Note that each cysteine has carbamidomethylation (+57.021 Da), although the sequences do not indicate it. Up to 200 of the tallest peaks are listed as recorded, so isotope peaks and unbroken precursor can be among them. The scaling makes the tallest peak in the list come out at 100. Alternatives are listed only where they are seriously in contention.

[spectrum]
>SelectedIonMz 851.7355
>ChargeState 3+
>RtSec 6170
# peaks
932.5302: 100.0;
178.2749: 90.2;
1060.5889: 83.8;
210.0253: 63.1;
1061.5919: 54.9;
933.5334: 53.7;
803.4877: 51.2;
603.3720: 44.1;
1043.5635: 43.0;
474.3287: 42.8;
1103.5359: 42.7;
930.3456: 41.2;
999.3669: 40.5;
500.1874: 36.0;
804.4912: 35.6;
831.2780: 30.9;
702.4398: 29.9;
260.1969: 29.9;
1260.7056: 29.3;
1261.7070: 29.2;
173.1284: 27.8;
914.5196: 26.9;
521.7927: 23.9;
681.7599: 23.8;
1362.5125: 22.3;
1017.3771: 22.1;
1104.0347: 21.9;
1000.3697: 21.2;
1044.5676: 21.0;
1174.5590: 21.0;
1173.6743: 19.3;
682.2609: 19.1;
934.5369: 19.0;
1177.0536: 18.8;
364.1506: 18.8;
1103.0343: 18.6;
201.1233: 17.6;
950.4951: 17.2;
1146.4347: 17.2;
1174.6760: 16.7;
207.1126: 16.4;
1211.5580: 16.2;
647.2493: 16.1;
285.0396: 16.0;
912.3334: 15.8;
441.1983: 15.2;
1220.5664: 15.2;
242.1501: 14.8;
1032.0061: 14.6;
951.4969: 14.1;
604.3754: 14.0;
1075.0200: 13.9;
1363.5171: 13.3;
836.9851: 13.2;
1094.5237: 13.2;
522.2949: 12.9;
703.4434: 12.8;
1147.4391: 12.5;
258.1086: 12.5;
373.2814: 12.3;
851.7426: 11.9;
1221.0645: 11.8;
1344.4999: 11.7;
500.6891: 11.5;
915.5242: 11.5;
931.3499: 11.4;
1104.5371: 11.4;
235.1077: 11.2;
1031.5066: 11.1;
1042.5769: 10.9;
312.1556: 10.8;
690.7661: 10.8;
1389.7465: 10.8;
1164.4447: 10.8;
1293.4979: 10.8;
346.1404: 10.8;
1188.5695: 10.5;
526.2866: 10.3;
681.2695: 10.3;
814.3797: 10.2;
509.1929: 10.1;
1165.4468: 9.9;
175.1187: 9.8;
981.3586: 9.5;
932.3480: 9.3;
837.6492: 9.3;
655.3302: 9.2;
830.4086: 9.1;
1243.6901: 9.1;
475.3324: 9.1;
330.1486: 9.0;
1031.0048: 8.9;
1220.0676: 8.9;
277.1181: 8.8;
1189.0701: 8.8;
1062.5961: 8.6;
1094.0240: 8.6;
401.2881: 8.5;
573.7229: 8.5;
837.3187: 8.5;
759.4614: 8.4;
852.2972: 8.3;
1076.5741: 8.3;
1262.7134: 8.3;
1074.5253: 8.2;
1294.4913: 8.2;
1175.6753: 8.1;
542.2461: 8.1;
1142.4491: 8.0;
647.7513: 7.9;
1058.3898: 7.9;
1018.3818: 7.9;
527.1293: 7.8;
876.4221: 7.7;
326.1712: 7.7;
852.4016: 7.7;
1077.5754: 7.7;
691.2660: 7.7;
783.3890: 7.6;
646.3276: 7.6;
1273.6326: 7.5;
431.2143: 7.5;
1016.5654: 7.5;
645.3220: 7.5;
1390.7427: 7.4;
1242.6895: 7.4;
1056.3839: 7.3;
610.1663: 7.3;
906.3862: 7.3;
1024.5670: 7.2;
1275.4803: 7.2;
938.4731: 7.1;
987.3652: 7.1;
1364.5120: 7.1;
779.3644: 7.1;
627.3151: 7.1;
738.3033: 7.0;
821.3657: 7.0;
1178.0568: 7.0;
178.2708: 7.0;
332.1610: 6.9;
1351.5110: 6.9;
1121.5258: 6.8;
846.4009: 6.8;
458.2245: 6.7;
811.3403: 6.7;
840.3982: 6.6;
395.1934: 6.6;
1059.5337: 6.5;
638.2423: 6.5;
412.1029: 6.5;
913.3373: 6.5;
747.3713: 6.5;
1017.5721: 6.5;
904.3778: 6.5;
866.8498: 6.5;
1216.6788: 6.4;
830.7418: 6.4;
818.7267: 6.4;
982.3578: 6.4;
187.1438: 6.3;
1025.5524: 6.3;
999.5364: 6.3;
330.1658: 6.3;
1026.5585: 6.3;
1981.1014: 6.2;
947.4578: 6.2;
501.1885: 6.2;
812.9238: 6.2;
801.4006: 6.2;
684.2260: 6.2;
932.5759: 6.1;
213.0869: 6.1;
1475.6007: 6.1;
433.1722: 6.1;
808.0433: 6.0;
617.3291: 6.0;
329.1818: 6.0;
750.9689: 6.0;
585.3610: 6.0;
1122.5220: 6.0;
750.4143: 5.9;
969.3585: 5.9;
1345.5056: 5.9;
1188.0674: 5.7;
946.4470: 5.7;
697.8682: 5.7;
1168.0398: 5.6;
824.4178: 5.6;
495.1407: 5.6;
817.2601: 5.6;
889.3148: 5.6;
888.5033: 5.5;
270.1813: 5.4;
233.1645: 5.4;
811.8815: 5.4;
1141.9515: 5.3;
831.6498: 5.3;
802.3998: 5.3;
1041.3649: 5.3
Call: ISM[Oxidation]GSGEEVSFESLQETVETLLK + an aluminium ion in place of three protons (+23.958 Da) (site open)
Confidence in the match: 90%
Source protein: Mitochondrial morphogenesis protein SLD7 (SLD7, Q08457)
Organism: Saccharomyces cerevisiae
Observed mass: 2552.185 Da
Explained peaks:
mz,ion
173.1284,a(2)
187.1438,y(3)^2+
201.1233,b(2)
207.1126,int SF-28
235.1077,int SF
242.1501,int LQ
258.1086,int QE
260.1969,y(2)
277.1181,int FE
312.1556,int ESL-18
329.1818,int SLQ
330.1486,b(3)-18
330.1658,int ESL
346.1404,int SFE-18
364.1506,int SFE
373.2814,y(3)
431.2143,int TVET
458.2245,int ESLQ
474.3287,y(4)
475.3324,y(4) 13C
521.7927,y(9)-18^2+
522.2949,y(9)-18^2+ 13C
585.3610,y(5)-18
603.3720,y(5)
604.3754,y(5) 13C
702.4398,y(6)
703.4434,y(6) 13C
803.4877,y(7)
804.4912,y(7) 13C
831.2780,b(8)
912.3334,b(9)-18
913.3373,b(9)-18 13C
914.5196,y(8)-18
915.5242,y(8)-18 13C
930.3456,b(9)
931.3499,b(9) 13C
932.3480,b(9) 13C2
932.5302,y(8)
933.5334,y(8) 13C
934.5369,y(8) 13C2
999.3669,b(10)-18
1000.3697,b(10)-18 13C
1017.3771,b(10)
1018.3818,b(10) 13C
1042.5769,y(9)-18
1043.5635,y(9)-17
1044.5676,y(9)-17 13C
1060.5889,y(9)
1061.5919,y(9) 13C
1062.5961,y(9) 13C2
1075.0200,y(19)^2+
1094.5237,y(20)-18^2+
1146.4347,b(11)-18
1147.4391,b(11)-18 13C
1164.4447,b(11)
1165.4468,b(11) 13C
1168.0398,y(21)-18^2+
1173.6743,y(10)
1174.6760,y(10) 13C
1175.6753,y(10) 13C2
1211.5580,y(22)-18^2+
1220.5664,y(22)^2+
1221.0645,y(22)^2+ 13C
1242.6895,y(11)-18
1243.6901,y(11)-17
1260.7056,y(11)
1261.7070,y(11) 13C
1262.7134,y(11) 13C2
1275.4803,b(12)-18
1293.4979,b(12)
1294.4913,b(12) 13C
1362.5125,b(13)-18
1363.5171,b(13)-18 13C
1364.5120,b(13)-18 13C2
1389.7465,y(12)
1390.7427,y(12) 13C
1475.6007,b(14)-18

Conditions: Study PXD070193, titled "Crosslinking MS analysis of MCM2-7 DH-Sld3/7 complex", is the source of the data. Sample from Saccharomyces cerevisiae. Sample details: run type: fraction series; material: purified MCM2-7 double hexamer-Sld3/Sld7 protein complex; treatment: BS3 crosslinking; dose: 5 mM BS3; extract: tryptic peptides, size exclusion enriched crosslinked peptides; fraction: SEC fraction 8. enzyme=trypsin. Data were collected on Orbitrap Fusion Lumos.